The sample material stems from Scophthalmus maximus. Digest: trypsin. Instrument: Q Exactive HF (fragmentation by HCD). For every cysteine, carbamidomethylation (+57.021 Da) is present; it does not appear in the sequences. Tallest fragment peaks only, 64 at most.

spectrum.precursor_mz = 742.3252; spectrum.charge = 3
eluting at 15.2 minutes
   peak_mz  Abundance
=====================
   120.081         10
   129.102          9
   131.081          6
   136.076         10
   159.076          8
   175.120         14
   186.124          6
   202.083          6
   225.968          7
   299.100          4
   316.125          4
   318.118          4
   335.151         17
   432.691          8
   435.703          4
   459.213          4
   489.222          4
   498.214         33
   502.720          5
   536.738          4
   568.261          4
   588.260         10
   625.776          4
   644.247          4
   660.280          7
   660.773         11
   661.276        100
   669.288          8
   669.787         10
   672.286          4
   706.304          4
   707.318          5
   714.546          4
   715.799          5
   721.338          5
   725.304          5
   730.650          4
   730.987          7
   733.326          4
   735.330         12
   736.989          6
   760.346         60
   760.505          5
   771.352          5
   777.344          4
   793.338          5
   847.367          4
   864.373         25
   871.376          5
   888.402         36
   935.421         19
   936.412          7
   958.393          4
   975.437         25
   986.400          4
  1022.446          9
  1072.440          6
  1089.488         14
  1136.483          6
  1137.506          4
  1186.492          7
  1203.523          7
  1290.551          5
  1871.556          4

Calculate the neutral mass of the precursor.
The neutral mass is 2223.954 Da, from (m/z − 1.00728) × 3.

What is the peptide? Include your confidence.
ASGKDEFEASNNSQVYYCR
P(correct): 99%

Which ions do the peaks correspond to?
175.120 y1, 335.151 y2, 498.214 y3, 661.276 y4, 760.346 y5, 888.402 y6, 975.437 y7, 1089.488 y8, 1203.523 y9, 1290.551 y10, 159.076 b2, 459.213 b5, 588.260 b6, 735.330 b7, 864.373 b8, 432.691 b8++, 935.421 b9, 1022.446 b10, 1136.483 b11, 625.776 b12++, 669.288 b13++, 318.118 y2-NH3, 644.247 y4-NH3, 871.376 y6-NH3, 1072.440 y8-NH3, 536.738 y8-NH3++, 1186.492 y9-NH3, 672.286 y11-H2O++, 502.720 b10-H2O++, 660.280 b13-H2O++, 660.773 b13-NH3++, 131.081 a2, 186.124 int(GK), 202.083 int(SN), 316.125 int(SNN), 120.081 F immonium, 136.076 Y immonium, 669.787 b13++ 13C

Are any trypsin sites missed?
1 in total, after K4.

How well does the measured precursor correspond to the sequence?
The calculated m/z is 742.3236, so the error is +2.1 ppm.

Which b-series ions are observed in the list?
b2, b5, b6, b7, b8, b9, b10, b11, b12 and b13.